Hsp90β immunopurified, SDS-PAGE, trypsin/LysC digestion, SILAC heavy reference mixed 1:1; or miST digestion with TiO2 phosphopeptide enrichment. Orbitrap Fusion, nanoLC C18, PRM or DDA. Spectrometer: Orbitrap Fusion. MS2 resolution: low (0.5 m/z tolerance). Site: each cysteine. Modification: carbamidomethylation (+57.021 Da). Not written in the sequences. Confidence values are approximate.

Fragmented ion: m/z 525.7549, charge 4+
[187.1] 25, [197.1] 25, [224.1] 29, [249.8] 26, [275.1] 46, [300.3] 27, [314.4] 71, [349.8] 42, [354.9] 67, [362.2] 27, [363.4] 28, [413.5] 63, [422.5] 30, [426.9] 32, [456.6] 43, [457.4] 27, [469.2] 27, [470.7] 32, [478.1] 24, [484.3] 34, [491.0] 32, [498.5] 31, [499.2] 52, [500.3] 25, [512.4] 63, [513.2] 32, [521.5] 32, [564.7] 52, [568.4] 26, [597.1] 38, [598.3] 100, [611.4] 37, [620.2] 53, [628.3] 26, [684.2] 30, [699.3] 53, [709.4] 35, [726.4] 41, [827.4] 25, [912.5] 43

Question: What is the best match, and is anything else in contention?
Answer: QLHHEAQQSEGEQNYR[+10.0083]K[+8.0142] - 99%

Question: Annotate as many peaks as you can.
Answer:
| m/z | ion |
|---|---|
| 484.3 | y3 |
| 598.3 | y4 |
| 726.4 | y5 |
| 912.5 | y7 |
| 564.7 | y9²⁺ |
| 224.1 | b2-H2O |
| 362.2 | b3-NH3 |
| 249.8 | b4-H2O²⁺ |
| 628.3 | b5-NH3 |
| 827.4 | b7-NH3 |
| 478.1 | b8-H2O²⁺ or b8-NH3²⁺ |

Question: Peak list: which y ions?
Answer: y3, y4, y5, y7 and y9.

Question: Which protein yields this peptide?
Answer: Mismatch repair endonuclease PMS2 (PMS2, P54278), residues 631 to 647.

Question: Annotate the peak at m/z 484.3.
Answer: Identity of m/z 484.3: y3 - the last 3 residues (YRK), charge 1+.